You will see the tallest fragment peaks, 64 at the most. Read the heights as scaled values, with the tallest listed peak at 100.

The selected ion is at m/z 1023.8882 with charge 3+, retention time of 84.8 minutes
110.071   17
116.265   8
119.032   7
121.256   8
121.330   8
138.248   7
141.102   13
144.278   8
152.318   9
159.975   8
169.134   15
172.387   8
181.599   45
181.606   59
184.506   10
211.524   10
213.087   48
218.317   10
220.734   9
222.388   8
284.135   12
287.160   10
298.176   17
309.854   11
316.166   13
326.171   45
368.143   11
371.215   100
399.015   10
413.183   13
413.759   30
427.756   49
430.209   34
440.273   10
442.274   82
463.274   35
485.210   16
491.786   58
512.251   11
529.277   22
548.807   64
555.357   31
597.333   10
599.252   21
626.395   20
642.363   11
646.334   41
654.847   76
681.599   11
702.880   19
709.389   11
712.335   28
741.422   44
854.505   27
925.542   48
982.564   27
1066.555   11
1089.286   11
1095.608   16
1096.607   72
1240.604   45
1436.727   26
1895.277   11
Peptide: (+304.21)-HIADLAGNPDLVLPVPAFNVINGGSHAG
Confidence: very strong
Modifications: a TMTpro tag on the N-terminus
Elemental formula: C132[13C]7H218N36[15N]2O40
Monoisotopic mass: 3068.6368 Da
Termini: one end was not made by the enzyme
Order not fixed by the main ion series: L11-L13, P14-V15, P16-V20, G23-S25, H26-G28
Explained peaks:
m/z 110.071: imm(H)
m/z 213.087: internal PD
m/z 284.135: y3
m/z 316.166: internal PAF
m/z 326.171: internal PDL
m/z 371.215: b4^2
m/z 427.756: b5^2
m/z 430.209: internal PAFN
m/z 442.274: b1
m/z 463.274: b6^2
m/z 485.210: y6
m/z 491.786: b7^2
m/z 529.277: internal PAFNV
m/z 548.807: b8^2
m/z 555.357: b2
m/z 597.333: b9^2
m/z 599.252: y7
m/z 626.395: b3
m/z 642.363: internal PAFNVI
m/z 646.334: b10-17^2
m/z 654.847: b10^2
m/z 702.880: b11-17^2
m/z 712.335: y8
m/z 741.422: b4
m/z 854.505: b5
m/z 925.542: b6
m/z 982.564: b7
m/z 1096.607: b8
m/z 1240.604: y13
m/z 1436.727: y15

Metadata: Material from Mus musculus was analysed. Experimental condition: multiplex: pooled TMTpro-16plex channels of mixed experimental conditions. Proteins were digested with trypsin. Setup: Orbitrap Eclipse, HCD.